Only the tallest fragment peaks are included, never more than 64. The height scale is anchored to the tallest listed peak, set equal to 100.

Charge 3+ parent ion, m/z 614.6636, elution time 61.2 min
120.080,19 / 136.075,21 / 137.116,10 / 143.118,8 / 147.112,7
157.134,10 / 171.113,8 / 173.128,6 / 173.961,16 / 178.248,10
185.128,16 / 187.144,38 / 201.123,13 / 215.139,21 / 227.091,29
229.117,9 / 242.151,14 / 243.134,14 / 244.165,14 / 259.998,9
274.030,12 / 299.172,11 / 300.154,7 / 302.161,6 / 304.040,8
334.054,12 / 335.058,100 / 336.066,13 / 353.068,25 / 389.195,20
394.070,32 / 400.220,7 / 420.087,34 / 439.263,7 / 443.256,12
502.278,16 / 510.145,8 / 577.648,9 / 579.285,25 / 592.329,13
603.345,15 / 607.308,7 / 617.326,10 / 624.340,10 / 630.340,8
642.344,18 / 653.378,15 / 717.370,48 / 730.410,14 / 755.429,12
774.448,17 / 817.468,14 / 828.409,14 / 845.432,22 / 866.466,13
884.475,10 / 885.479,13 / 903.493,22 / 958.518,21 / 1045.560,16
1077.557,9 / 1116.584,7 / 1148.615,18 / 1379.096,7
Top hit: TLQGLEIELQSQLSM[+15.9949]K[+8.0142] (more likely than not, 70%) or TIQGLEIELQSQLSM[+15.9949]K[+8.0142] (less likely, 30%)
I/L variants: identical fragment masses.
Precursor neutral mass: 1840.969 Da
Assigned peaks (first sequence):
ion	m/z
y1-H2O	137.12
a2	187.14
b2	215.14
y4-NH3 2+	243.13
internal LQG	299.17
internal GLE	300.15
y2	302.16
y3	389.20
b4	400.22
y4	502.28
b6-H2O	624.34
y5	630.34
b6	642.34
y6	717.37
b7	755.43
y7-NH3	828.41
y7	845.43
b8-H2O	866.47
b8	884.48
y8	958.52

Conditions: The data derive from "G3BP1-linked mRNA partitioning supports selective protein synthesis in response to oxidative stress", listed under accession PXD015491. Taxon: Homo sapiens. The sample: strain: PC-3; material: cells; extract: streptavidin pull-down of APEX-biotinylated proteins; silac mix: light empty-vector APEX control and heavy APEX-G3BP1. Digestion: trypsin. Spectra were acquired by HCD fragmentation; the instrument was Orbitrap Fusion Lumos.